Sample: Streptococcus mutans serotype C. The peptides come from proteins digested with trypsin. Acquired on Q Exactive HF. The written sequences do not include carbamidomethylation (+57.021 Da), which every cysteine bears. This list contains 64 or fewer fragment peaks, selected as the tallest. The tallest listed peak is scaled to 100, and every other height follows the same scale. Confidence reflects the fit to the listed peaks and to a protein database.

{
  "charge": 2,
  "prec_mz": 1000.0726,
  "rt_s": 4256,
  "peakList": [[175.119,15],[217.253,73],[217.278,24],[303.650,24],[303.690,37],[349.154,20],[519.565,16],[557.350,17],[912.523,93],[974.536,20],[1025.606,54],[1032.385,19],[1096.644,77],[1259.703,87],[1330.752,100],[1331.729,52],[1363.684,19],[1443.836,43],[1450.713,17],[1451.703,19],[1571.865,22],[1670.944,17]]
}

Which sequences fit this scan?
#1 KAEVQLAYAIGVAQPVSVR (prob. 99%)

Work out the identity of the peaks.
175.119 -> y1+ | 557.350 -> y5+ | 912.523 -> y9+ | 1025.606 -> y10+ | 1096.644 -> y11+ | 1259.703 -> y12+ | 1330.752 -> y13+ | 1443.836 -> y14+ | 1571.865 -> y15+ | 1670.944 -> y16+ | 974.536 -> b9+